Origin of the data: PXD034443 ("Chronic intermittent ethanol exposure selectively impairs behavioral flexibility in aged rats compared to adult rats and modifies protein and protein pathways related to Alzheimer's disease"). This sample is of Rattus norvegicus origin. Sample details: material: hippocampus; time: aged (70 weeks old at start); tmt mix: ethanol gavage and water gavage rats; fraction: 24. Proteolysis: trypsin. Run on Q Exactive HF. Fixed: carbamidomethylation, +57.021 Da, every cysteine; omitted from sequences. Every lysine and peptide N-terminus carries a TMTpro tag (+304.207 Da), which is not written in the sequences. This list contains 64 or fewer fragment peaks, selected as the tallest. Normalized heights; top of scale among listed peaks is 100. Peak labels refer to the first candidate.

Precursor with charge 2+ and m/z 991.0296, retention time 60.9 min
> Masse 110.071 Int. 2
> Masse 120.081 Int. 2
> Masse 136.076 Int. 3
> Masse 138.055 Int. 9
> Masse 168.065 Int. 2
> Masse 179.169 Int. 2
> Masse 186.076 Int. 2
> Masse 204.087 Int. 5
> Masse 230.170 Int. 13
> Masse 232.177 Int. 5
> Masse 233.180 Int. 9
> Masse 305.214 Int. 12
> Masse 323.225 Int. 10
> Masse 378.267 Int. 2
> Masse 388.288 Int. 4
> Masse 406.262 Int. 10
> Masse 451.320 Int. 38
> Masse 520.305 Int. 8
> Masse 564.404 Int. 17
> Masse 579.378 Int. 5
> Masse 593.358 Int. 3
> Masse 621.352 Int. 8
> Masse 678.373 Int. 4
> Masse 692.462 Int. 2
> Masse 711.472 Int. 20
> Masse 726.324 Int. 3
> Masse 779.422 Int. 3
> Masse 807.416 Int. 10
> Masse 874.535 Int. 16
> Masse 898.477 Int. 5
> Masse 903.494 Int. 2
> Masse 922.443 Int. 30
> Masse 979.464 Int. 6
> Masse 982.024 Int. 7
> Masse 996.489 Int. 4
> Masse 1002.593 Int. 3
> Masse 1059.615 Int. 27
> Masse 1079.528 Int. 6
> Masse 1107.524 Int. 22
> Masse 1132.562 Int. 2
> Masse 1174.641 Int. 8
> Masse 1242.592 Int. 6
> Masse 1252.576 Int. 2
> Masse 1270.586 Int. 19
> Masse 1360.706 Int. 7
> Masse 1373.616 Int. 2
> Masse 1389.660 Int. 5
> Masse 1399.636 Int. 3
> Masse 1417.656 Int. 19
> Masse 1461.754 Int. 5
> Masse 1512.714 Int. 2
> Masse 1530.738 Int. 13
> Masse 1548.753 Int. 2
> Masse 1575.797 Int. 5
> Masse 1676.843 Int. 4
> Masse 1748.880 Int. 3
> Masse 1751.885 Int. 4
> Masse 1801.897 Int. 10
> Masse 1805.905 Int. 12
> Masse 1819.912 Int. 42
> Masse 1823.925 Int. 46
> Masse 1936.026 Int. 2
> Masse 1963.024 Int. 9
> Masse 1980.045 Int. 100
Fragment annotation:
120.081	imm F
136.076	imm Y
305.214	intact tag
378.267	a1
406.262	b1
451.320	y1
520.305	b2
564.404	y2
593.358	a3
621.352	b3
678.373	b4
711.472	y3
779.422	a5
807.416	b5
874.535	y4
922.443	b6
979.464	b7
982.024	parent-H2O++
1002.593	y5
1059.615	y6
1079.528	a8
1107.524	b8
1174.641	y7
1242.592	a9
1252.576	b9-H2O
1270.586	b9
1360.706	y9
1389.660	a10
1399.636	b10-H2O
1417.656	b10
1461.754	y10
1530.738	b11
1575.797	y11
Best candidate: TNTGEDGQYFLK, probability 99%
PTMs: only the fixed ones | Formula: C76[13C]14H139N17[15N]4O28 | Calculated monoisotopic mass: 1980.0450 Da | Mass error: -0.2 ppm | Intensity explained: 52% | Backbone bonds with an ion: 11 of 11 | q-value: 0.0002 | Protein: RNA-binding protein Nova-1 (Nova1, Q80WA4) | Protein positions: 41-52 | Species: Rattus norvegicus | Order taken from the database: none